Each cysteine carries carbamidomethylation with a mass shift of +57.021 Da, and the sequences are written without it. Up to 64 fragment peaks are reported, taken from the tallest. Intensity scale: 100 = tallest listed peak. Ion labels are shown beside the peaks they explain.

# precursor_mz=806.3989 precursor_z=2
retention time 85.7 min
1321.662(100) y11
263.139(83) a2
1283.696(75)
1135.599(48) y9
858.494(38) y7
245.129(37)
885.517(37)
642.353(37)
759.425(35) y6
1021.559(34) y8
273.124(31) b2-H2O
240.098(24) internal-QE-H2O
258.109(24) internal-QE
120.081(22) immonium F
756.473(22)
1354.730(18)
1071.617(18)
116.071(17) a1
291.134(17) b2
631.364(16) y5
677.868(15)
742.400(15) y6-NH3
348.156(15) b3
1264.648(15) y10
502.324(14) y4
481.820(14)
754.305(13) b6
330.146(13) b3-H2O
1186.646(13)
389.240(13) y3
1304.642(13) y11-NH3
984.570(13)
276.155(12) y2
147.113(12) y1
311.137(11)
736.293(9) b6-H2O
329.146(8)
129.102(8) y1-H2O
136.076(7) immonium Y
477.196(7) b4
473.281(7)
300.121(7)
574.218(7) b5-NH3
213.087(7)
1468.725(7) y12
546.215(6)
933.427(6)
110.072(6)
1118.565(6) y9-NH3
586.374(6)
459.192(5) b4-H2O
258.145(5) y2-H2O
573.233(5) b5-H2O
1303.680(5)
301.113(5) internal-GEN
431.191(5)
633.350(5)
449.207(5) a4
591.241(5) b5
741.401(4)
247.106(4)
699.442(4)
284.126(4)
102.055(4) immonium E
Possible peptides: {"(+42.01)-TFGENYVQELLEK": "firm"}
Modifications: acetylation on the N-terminus
Theoretical neutral mass: 1610.7828 Da
Precursor error: +0.3 ppm
Bond coverage: 12 of 12
Source protein: Pyridoxal phosphate homeostasis protein (PLPBP, O94903)
Neutral mass: 1610.783 Da

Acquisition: Source organism: Homo sapiens. The protein sample was treated with trypsin for digestion. Ion dissociation was performed by HCD.